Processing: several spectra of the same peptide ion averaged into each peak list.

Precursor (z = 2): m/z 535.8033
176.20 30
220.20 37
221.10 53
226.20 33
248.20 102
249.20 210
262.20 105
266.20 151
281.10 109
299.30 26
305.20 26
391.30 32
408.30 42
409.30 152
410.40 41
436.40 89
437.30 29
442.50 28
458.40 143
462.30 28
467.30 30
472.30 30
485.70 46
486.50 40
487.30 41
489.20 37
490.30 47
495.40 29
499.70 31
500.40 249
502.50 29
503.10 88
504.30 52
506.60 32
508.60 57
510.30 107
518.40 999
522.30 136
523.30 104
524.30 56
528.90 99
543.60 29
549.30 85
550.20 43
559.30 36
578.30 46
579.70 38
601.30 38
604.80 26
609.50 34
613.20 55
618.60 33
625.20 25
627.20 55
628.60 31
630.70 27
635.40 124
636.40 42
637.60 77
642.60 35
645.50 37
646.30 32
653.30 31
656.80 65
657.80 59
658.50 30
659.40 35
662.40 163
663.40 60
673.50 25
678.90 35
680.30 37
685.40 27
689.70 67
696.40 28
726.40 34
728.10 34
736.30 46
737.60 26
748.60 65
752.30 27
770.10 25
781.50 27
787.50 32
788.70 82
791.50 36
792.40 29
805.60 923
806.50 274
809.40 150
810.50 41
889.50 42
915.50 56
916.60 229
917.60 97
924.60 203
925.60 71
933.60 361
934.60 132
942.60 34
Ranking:
  HQGIILFDK (99%)
Formula: C50H79N13O13 | Calculated monoisotopic mass: 1069.5920 Da | Source protein: ER membrane protein complex subunit 1 (emc1, O13981) | Residues: 659-667 | Species: Schizosaccharomyces pombe | Order not shown by the fragments: none
Labelled peaks: 805.60 -> y7 | 933.60 -> y8 | 806.50 -> y7 M+1 | 916.60 -> y8-NH3 | 249.20 -> b2-NH3 | 924.60 -> b8 | 662.40 -> b6 | 409.30 -> y3 | 266.20 -> b2 | 809.40 -> b7 | 458.40 -> y8-H2O^2 | 522.30 -> y4 | 934.60 -> y8 M+1 | 635.40 -> y5 | 262.20 -> y2 | 248.20 -> b2-H2O | 917.60 -> y8-NH3 M+1 | 436.40 -> b4 | 549.30 -> b5 | 925.60 -> b8 M+1 | 748.60 -> y6 | 663.40 -> b6 M+1 | 636.40 -> y5 M+1 | 410.40 -> y3 M+1 | 810.50 -> b7 M+1 | 645.50 -> b6-NH3 | 791.50 -> b7-H2O | 787.50 -> y7-H2O | 391.30 -> y3-H2O | 437.30 -> b4 M+1 | 305.20 -> b3-H2O

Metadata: Sampled organism(s): Schizosaccharomyces pombe. The peptide ions were fragmented by CID. Fragments were measured at unit resolution, so match them within 0.5 m/z.